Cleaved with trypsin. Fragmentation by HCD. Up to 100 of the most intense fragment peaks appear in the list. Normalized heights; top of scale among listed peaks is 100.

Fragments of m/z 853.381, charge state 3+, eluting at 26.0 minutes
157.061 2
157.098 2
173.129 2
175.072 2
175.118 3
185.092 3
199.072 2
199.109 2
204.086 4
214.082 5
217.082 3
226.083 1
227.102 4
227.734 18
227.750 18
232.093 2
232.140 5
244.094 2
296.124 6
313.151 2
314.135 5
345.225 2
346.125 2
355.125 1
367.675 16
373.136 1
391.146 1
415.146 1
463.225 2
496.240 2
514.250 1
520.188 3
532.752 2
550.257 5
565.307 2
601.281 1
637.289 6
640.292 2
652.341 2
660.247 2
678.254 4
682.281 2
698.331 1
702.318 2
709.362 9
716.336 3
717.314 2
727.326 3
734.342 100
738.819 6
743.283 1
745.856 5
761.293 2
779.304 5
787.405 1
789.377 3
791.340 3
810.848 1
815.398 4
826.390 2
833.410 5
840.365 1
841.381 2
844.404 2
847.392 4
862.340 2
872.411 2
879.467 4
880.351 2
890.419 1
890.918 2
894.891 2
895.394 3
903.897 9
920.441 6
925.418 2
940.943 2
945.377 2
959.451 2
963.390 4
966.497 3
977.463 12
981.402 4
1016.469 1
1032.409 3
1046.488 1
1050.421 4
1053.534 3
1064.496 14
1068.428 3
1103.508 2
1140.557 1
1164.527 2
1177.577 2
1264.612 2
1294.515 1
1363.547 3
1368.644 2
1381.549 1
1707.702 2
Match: SSSEESATTTSPESISGSVPSSGSSGR (confident)
Formula: C99H164N30O49; Calculated mass: 2557.1263 Da; Intensity explained: 68%; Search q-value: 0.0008; Residues whose order the peaks leave open: S3-E4, S6-A7, P12-E13, G23-S25
Ion assignments: 175.12 y1, 232.14 y2, 463.23 y5, 550.26 y6, 637.29 y7, 734.34 y8, 367.68 y8^2, 833.41 y9, 920.44 y10, 977.46 y11, 1064.50 y12, 532.75 y12^2, 1177.58 y13, 1264.61 y14, 745.86 y16^2, 789.38 y17^2, 890.42 y19^2, 940.94 y20^2, 175.07 b2, 391.15 b4, 520.19 b5, 678.25 b7, 779.30 b8, 880.35 b9, 981.40 b10, 1068.43 b11, 1294.52 b13, 1381.55 b14, 716.34 y8-18, 717.31 y8-17, 815.40 y9-18, 959.45 y11-18, 1046.49 y12-18, 157.06 b2-18, 244.09 b3-18, 373.14 b4-18, 660.25 b7-18, 761.29 b8-18, 862.34 b9-18, 963.39 b10-18, 1050.42 b11-18, 1363.55 b14-18, 1707.70 b18-18, 157.10 int SP-28, 185.09 int SP, 199.07 int SE-18, 199.11 int PE-28, 214.08 int SGS-18, 217.08 int SE, 227.10 int PE, 232.09 int SGS, 296.12 int SPE-18, 314.14 int SPE, 346.13 int SEE, 514.25 int PESIS, 890.92 y19^2+i